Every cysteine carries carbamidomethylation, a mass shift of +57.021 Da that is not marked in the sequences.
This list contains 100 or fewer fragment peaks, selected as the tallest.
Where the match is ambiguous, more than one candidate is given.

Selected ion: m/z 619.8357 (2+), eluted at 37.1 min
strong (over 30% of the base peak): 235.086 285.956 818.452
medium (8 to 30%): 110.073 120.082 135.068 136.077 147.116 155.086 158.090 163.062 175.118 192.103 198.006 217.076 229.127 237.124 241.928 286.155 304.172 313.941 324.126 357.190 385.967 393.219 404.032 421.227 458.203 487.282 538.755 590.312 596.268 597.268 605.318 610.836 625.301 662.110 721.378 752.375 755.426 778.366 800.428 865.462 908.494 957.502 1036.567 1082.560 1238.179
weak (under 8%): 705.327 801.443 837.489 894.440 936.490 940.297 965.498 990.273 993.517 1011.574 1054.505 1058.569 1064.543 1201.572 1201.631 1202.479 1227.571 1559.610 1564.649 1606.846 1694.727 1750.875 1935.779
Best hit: YTRPSFLAGAR (firm)
Theoretical neutral mass: 1237.6568 Da
Error: +0.1 ppm
Matched intensity: 41%
Backbone bonds with an ion: 6 of 10
Order not shown by the fragments: Y1-R3, P4-F6
Peak labels: 120.082 is Imm-F, 136.077 is Imm-Y, 158.090 is y(1)-17, 175.118 is y(1), 229.127 is y(2)-17, 237.124 is a(2), 286.155 is y(3)-17, 357.190 is y(4)-17, 393.219 is a(3), 421.227 is b(3), 610.836 is p-18^2, 752.375 is b(6), 800.428 is y(8)-18, 818.452 is y(8), 865.462 is b(7), 908.494 is a(8), 936.490 is b(8), 993.517 is b(9), 1058.569 is y(10)-17, 1064.543 is b(10)

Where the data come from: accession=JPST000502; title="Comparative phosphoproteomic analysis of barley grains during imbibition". The peptides result from digestion with trypsin. MS instrument: TripleTOF 5600.